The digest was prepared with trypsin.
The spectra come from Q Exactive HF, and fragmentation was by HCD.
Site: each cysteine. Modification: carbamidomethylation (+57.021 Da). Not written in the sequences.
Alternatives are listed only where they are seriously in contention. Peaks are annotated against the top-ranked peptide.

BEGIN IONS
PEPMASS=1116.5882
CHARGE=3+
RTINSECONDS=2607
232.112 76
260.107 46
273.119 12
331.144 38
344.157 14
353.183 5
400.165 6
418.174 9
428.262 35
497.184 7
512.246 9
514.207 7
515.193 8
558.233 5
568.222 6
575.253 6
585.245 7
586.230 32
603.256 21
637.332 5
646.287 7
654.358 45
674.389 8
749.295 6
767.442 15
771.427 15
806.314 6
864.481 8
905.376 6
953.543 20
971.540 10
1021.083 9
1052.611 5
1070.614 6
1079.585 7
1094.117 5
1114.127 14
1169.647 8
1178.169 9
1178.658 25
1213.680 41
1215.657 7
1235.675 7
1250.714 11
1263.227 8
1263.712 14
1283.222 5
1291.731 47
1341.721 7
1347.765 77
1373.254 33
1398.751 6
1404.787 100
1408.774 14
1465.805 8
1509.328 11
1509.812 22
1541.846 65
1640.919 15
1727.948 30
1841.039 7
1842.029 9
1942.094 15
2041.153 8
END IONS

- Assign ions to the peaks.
  - y(4), 428.262
- y(6), 654.358
- y(7), 767.442
- y(9), 953.543
- y(10), 1052.611
- y(12), 1250.714
- y(13), 1347.765
- y(13)(2+), 674.389
- y(14), 1404.787
- y(15), 1541.846
- y(15)(2+), 771.427
- y(16), 1640.919
- y(17), 1727.948
- y(17)(2+), 864.481
- y(18), 1841.039
- y(19), 1942.094
- y(19)(2+), 971.540
- y(20), 2041.153
- y(20)(2+), 1021.083
- y(21)(2+), 1070.614
- y(22)(2+), 1114.127
- y(23)(2+), 1178.169
- y(24)(2+), 1213.680
- y(25)(2+), 1263.227
- y(26)(2+), 1291.731
- y(27)(2+), 1373.254
- y(28)(2+), 1408.774
- y(29)(2+), 1465.805
- y(30)(2+), 1509.328
- b(2), 260.107
- b(3), 331.144
- b(4), 418.174
- b(6), 603.256
- y(6)-17, 637.332
- y(23)-17(2+), 1169.647
- y(26)-17(2+), 1283.222
- b(4)-18, 400.165
- b(5)-18, 514.207
- b(5)-17, 515.193
- b(6)-18, 585.245
- b(6)-17, 586.230
- b(7)-17, 749.295
- b(8)-17, 806.314
- b(9)-17, 905.376
- a(2), 232.112
- int. ASN, 273.119
- int. ASNA, 344.157
- int. GPPT, 353.183
- y(18) isotope, 1842.029

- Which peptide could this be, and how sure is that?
  CVASNAYGVAQSVVTLSVHGPPTVSVLPEGPVR (99%)

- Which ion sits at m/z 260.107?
  At m/z 260.107 the ion is b(2), which denotes the first 2 residues (CV), charge 1+.